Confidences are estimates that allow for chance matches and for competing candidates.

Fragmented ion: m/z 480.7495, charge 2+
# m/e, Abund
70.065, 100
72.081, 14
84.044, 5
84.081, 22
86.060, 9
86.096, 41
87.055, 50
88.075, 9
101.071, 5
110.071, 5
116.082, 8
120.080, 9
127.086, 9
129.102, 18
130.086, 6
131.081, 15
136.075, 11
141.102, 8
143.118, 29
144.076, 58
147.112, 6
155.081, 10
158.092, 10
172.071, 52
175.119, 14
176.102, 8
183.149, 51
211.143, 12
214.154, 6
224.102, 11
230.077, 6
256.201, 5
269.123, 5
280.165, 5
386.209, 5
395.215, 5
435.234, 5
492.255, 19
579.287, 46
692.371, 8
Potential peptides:
1. [Carbamidomethyl]-GGPLSGPYR	70%
Peak assignments: 70.065 is immonium P, 86.096 is immonium L/I, 87.055 is a1, 127.086 is int. GP-CO, 136.075 is immonium Y, 144.076 is a2, 155.081 is int. GP, 158.092 is y1-NH3, 172.071 is b2, 175.119 is y1, 183.149 is int. PL-CO, 211.143 is int. PL, 269.123 is b3, 386.209 is y7-H2O²⁺, 395.215 is y7²⁺, 435.234 is y3, 492.255 is y4, 579.287 is y5, 692.371 is y6

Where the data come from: Proteolysis: trypsin. Precursor fragmentation: HCD.